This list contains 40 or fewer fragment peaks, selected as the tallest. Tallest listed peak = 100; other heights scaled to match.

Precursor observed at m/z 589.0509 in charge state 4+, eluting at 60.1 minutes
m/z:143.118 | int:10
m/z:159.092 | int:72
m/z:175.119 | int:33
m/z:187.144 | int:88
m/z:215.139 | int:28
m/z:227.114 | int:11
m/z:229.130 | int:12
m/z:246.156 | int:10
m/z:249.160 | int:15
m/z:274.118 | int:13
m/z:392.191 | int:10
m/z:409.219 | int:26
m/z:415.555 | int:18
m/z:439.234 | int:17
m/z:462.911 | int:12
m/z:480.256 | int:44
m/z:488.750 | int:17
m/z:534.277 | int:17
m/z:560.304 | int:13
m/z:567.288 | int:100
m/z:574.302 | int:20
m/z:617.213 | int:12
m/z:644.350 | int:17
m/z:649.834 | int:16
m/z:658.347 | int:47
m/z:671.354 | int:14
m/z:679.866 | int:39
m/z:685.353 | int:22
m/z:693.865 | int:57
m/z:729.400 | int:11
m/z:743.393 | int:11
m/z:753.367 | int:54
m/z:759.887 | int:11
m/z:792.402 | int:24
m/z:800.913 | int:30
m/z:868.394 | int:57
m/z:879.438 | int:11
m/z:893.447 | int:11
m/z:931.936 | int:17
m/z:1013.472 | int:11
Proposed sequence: SRPRRETTYPAAVDWSAYAR - firm
Mods: none
Theoretical neutral mass: 2352.1723 Da
Error: +0.9 ppm
Matched intensity: 69%
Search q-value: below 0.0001
Source protein: CN hydrolase domain-containing protein (A0A9L0RVT4)
Measured neutral mass: 2352.174 Da
Residues whose order the peaks leave open: S1-Y9
Interpreted peaks:
imm W	159.09
y1	175.12
b2-NH3	227.11
y2-NH3	229.13
y2	246.16
internal WS	274.12
y3-NH3	392.19
y3	409.22
b10+++	415.56
b11+++	439.23
b12+++	462.91
y4	480.26
b14+++	534.28
y5	567.29
b9++	574.30
b11-NH3++	649.83
b11++	658.35
b12-NH3++	685.35
b12++	693.87
b13++	743.39
y6	753.37
b14-NH3++	792.40
b14++	800.91
y7	868.39

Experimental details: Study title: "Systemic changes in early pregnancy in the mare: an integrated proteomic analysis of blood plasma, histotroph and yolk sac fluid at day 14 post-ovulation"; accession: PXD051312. The specimen is from Equus caballus. Digestion of the proteins employed trypsin. Fragmentation: HCD.